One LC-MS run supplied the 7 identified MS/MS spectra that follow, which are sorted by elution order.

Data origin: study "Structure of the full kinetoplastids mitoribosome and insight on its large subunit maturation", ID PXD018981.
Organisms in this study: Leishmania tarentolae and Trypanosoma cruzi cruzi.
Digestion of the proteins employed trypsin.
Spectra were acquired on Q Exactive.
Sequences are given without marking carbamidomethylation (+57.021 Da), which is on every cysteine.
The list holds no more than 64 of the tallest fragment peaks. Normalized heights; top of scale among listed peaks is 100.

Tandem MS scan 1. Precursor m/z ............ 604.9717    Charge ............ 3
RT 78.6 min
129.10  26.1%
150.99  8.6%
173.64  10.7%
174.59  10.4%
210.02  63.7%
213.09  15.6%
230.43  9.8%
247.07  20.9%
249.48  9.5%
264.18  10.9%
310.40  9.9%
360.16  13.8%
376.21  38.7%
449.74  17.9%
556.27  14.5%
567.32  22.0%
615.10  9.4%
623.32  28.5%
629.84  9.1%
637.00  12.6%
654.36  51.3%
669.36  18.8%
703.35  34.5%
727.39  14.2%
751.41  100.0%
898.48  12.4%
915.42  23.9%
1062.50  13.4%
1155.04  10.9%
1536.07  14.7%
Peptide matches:
1) MDIKSGAPDFPSTYRK, 90%
Molecular formula: C80H125N21O25S
Calculated mass: 1811.8876 Da
Bonds covered: 7 of 15
Explained peaks: {"y4": 567.32, "y5 +S": 654.36, "y6 +P": 751.41, "y6++": 376.21, "y7 +F": 898.48, "y7++": 449.74, "y13++": 727.39, "b2 +MD": 247.07, "b3 +I": 360.16, "b7": 703.35, "b9 +PD": 915.42, "b10 +F": 1062.50, "y1-H2O": 129.10, "internal-PD": 213.09}

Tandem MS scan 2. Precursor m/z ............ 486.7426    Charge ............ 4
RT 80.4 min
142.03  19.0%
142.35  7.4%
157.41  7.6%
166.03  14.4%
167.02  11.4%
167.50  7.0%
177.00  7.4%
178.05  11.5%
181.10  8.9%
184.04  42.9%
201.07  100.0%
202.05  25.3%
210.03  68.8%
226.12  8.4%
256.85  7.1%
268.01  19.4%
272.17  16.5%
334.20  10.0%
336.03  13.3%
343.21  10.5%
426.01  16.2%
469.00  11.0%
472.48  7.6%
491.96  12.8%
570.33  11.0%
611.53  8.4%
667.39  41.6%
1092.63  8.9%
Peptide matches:
1) SPYKEMGMQPQPNLAPR, 90%
Molecular formula: C84H134N24O25S2
Calculated mass: 1942.9393 Da
Bonds covered: 4 of 16
Explained peaks: {"y2 +PR": 272.17, "y3 +A": 343.21, "y5 +NL": 570.33, "y6 +P": 667.39, "y6++": 334.20}

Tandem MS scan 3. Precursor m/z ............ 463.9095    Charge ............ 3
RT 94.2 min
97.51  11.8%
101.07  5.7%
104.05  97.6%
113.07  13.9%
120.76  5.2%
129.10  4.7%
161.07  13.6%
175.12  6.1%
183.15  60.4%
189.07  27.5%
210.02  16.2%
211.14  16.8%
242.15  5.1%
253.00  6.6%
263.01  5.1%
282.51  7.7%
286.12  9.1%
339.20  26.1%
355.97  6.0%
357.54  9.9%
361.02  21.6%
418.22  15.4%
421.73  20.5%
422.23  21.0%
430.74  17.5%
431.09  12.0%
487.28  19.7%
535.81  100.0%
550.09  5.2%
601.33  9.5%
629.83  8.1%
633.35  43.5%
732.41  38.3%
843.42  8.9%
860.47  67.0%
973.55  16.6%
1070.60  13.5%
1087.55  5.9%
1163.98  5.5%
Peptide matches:
1) MGMPIQVSKGWR, 99%
Molecular formula: C61H100N18O15S2
Calculated mass: 1388.7057 Da
Bonds covered: 9 of 11
Explained peaks: {"y1 +R": 175.12, "y3 +GW": 418.22, "y5 +SK": 633.35, "y6 +V": 732.41, "y7 +Q": 860.47, "y7++": 430.74, "y8 +I": 973.55, "y8++": 487.28, "y9 +P": 1070.60, "y9++": 535.81, "y9+++": 357.54, "y10++ +M": 601.33, "y11++ +G": 629.83, "b2 +MG": 189.07, "y7-H2O++": 421.73, "y7-NH3++": 422.23, "a2": 161.07, "internal-PI-CO": 183.15, "internal-PI": 211.14, "internal-IQ": 242.15, "internal-GMP": 286.12, "internal-PIQ": 339.20, "Q immonium": 101.07, "M immonium": 104.05}

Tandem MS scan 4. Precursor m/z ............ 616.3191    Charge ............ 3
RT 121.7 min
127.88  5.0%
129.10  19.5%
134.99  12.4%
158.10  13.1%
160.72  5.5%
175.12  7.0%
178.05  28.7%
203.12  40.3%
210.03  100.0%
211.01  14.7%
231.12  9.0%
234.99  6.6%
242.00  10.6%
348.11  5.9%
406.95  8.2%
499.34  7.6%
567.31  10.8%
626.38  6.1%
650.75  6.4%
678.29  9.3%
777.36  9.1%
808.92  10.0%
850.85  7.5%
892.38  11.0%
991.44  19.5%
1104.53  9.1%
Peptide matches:
1) MVLDGVKLVDVECVDR, 90%
Molecular formula: C78H135N21O26S2
Calculated mass: 1845.9329 Da
Bonds covered: 7 of 15
Protein match: Trafficking protein particle complex subunit (C3747_97g160, A0A2V2WI27)
Explained peaks: {"y1 +R": 175.12, "y5": 678.29, "y6 +V": 777.36, "y7 +D": 892.38, "y8 +V": 991.44, "y9 +L": 1104.53, "y14++": 808.92, "b2 +MV": 231.12, "a2": 203.12}

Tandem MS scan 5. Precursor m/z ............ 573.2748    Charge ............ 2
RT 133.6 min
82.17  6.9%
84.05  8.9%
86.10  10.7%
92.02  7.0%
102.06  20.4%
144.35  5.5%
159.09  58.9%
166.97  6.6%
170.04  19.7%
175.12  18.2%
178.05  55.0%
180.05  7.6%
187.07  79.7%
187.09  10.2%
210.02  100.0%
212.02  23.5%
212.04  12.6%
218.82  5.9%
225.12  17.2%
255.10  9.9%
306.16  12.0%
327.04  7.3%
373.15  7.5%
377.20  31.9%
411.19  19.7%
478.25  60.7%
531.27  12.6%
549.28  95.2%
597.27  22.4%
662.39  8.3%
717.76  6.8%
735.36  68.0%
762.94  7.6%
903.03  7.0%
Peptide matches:
1) [Gln->pyro-Glu]-QLGEWATAMR, 99%
Molecular formula: C50H76N14O15S
Calculated mass: 1144.5335 Da
Bonds covered: 7 of 9
Explained peaks: {"y1 +R": 175.12, "y2 +M": 306.16, "y3 +A": 377.20, "y4 +T": 478.25, "y5 +A": 549.28, "y6 +W": 735.36, "b2 +[Gln->pyro-Glu]-QL": 225.12, "b4 +GE": 411.19, "b5 +W": 597.27, "y5-H2O": 531.27, "a1": 84.05, "internal-GE": 187.07, "internal-GEW": 373.15, "L/I immonium": 86.10, "E immonium": 102.06, "W immonium": 159.09}

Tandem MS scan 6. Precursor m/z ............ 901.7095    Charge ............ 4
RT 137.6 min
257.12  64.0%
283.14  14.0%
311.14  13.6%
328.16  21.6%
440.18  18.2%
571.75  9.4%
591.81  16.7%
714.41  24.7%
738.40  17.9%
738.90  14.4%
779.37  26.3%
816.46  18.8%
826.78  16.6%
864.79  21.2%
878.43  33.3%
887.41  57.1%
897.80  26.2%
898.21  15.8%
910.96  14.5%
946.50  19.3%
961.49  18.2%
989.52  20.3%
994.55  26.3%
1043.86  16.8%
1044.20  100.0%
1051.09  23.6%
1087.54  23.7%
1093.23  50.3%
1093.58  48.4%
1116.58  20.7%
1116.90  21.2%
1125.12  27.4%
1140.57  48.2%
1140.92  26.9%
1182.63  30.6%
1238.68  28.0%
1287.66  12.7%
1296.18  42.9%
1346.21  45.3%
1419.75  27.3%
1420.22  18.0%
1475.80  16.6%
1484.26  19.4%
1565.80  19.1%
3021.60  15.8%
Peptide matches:
1) NAAAFYEFVDNNFLNNKRPPVPGGAWPLESLR, 90%
Molecular formula: C166H243N45O46
Calculated mass: 3602.8059 Da
Bonds covered: 14 of 31
Explained peaks: {"y6": 714.41, "y11": 1182.63, "y11++": 591.81, "y14 +PPV": 1475.80, "y14++": 738.40, "y15++ +R": 816.46, "y18++ +NNK": 994.55, "y19++ +L": 1051.09, "y22++ +NNF": 1238.68, "y23++ +D": 1296.18, "y25+++ +FV": 946.50, "y26+++ +E": 989.52, "y27+++ +Y": 1043.86, "y29+++ +AF": 1116.58, "b3 +NAA": 257.12, "b4 +A": 328.16, "b24+++": 878.43, "y23-NH3++": 1287.66, "b4-NH3": 311.14, "internal-FYE": 440.18}

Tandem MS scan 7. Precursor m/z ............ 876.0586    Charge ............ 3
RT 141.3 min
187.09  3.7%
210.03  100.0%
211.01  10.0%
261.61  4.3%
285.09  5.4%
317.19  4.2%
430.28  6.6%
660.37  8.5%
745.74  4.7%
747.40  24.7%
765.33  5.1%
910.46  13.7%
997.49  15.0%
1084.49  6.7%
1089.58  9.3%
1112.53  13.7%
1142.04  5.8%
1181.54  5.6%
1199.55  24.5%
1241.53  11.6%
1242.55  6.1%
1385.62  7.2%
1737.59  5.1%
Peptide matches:
1) SAWDPAHFNTNWSDSYSTEIAAR, 90%
Molecular formula: C116H160N32O39
Calculated mass: 2625.1520 Da
Bonds covered: 10 of 22
Explained peaks: {"y3 +AAR": 317.19, "y4 +I": 430.28, "y6 +TE": 660.37, "y7 +S": 747.40, "y8 +Y": 910.46, "y9 +S": 997.49, "y10 +D": 1112.53, "y11 +S": 1199.55, "y12 +W": 1385.62, "b7": 765.33, "b11": 1241.53, "y11-H2O": 1181.54}